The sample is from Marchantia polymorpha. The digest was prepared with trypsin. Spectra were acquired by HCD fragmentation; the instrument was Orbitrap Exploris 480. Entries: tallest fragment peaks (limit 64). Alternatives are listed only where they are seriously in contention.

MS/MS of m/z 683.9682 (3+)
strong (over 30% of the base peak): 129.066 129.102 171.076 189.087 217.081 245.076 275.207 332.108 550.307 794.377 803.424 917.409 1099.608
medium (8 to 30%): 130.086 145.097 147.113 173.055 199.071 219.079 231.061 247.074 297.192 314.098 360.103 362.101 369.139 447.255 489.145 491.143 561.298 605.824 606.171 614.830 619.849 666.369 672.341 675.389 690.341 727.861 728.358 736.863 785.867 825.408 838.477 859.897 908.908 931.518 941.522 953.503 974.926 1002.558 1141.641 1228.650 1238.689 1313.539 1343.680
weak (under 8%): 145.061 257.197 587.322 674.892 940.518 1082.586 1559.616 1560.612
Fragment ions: 147.11 (y1); 275.21 (y2); 447.26 (y4); 561.30 (y5); 690.34 (y6); 803.42 (y7); 931.52 (y8); 1002.56 (y9); 1099.61 (y10); 550.31 (y10++); 1228.65 (y11); 614.83 (y11++); 1343.68 (y12); 672.34 (y12++); 736.86 (y13++); 794.38 (y14++); 859.90 (y15++); 917.41 (y16++); 974.93 (y17++); 217.08 (b2); 332.11 (b3); 129.10 (y1-H2O); 130.09 (y1-NH3); 257.20 (y2-H2O); 1082.59 (y10-NH3); 605.82 (y11-H2O++); 727.86 (y13-H2O++); 785.87 (y14-NH3++); 199.07 (b2-H2O); 314.10 (b3-H2O); 189.09 (a2); 145.06 (int GD-CO); 173.06 (int GD); 219.08 (int DM-CO); 231.06 (int DD); 245.08 (int DE); 247.07 (int DM); 297.19 (int PAK); 360.10 (int DED); 362.10 (int DDM); 489.15 (int DEDE); 491.14 (int DMDE); 728.36 (y13-H2O++ 13C)
Top candidate: TDDMDEDEPAKLENGDKK
Confidence: 99%
PTMs: none; Elemental formula: C82H132N22O37S; Residues whose order the peaks leave open: G15-D16